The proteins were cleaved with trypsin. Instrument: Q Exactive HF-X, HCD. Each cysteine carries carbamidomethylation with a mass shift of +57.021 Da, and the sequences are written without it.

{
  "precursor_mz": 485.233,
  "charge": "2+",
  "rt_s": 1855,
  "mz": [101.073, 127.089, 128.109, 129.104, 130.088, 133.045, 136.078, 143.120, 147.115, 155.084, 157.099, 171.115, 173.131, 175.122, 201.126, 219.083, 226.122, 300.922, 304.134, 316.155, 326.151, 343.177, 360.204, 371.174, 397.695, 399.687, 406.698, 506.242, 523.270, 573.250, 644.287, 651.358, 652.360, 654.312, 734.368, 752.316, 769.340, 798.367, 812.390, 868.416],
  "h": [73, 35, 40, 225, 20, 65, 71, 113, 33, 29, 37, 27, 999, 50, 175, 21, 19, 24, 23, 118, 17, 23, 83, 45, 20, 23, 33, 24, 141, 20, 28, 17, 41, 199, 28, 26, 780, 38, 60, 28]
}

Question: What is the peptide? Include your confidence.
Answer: TVDMYGQR (confidence 99%)

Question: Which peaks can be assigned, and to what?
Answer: 101.073 = Imm-Q | 136.078 = Imm-Y | 173.131 = a2 | 175.122 = y1 | 201.126 = b2 | 316.155 = b3 | 343.177 = y3-NH3 | 360.204 = y3 | 506.242 = y4-NH3 | 523.270 = y4 | 654.312 = y5 | 752.316 = y6-NH3 | 769.340 = y6 | 868.416 = y7

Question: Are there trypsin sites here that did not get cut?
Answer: Zero missed sites.

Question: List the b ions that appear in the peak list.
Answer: b2 and b3.